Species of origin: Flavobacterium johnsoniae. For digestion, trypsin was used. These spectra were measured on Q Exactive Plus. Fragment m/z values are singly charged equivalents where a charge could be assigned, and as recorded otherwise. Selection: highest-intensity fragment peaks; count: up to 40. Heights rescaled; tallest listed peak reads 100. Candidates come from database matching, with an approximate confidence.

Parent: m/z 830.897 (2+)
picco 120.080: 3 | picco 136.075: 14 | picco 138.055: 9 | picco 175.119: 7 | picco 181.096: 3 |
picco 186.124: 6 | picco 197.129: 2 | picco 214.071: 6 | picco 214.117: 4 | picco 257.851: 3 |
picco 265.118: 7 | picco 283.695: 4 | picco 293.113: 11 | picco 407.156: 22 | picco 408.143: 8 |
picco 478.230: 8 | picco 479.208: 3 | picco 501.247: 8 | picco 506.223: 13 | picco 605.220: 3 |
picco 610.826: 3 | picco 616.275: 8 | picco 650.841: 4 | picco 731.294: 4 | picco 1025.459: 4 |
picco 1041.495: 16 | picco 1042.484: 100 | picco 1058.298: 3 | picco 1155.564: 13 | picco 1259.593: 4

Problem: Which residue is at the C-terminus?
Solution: Arginine, i.e. R.

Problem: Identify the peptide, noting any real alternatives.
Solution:
1. YENVIPTIN[+0.9840]DYYR 99%

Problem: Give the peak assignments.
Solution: 136.075 imm(Y), 175.119 y1, 186.124 int(NV-CO), 214.117 int(NV), 265.118 a2, 293.113 b2, 407.156 b3, 478.230 a4, 501.247 y3, 506.223 b4, 616.275 y4, 731.294 y5, 1025.459 y8-NH3, 1042.484 y8, 1155.564 y9

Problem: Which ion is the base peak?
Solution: That's y8 at m/z 1042.484, in other words the last 8 residues (PTINDYYR), charge 1+.

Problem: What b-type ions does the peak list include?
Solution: b2, b3 and b4.